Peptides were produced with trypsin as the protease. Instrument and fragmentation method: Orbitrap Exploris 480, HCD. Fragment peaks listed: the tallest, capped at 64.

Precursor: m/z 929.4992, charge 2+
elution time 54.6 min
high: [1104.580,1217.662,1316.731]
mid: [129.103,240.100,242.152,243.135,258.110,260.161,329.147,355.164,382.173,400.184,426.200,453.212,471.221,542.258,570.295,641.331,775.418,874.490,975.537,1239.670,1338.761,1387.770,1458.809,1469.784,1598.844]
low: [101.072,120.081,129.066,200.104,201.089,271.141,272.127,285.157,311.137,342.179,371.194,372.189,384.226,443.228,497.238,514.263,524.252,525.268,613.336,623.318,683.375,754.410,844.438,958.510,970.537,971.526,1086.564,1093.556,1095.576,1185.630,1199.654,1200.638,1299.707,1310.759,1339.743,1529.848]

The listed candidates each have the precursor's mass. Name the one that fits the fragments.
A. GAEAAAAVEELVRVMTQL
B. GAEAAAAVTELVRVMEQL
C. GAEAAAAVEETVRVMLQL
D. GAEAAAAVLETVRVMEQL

Option D.

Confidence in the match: near certain, 99%
Ion assignments: 101.072 = a2; 129.066 = b2; 201.089 = internal AE; 240.100 = b3-H2O; 242.152 = y2-H2O; 243.135 = y2-NH3; 258.110 = b3; 260.161 = y2; 272.127 = internal AEA; 285.157 = internal AAAA; 311.137 = b4-H2O; 329.147 = b4; 371.194 = y3-H2O; 372.189 = a5; 382.173 = b5-H2O; 400.184 = b5; 443.228 = a6; 453.212 = b6-H2O; 471.221 = b6; 514.263 = a7; 524.252 = b7-H2O; 542.258 = b7; 613.336 = a8; 623.318 = b8-H2O; 641.331 = b8; 754.410 = b9; 775.418 = y6; 874.490 = y7; 958.510 = y8-NH3; 975.537 = y8; 1086.564 = y9-H2O; 1104.580 = y9; 1199.654 = y10-H2O; 1200.638 = y10-NH3; 1217.662 = y10; 1239.670 = b13; 1299.707 = y11-NH3; 1316.731 = y11; 1338.761 = b14; 1387.770 = y12; 1458.809 = y13; 1469.784 = b15; 1529.848 = y14; 1598.844 = b16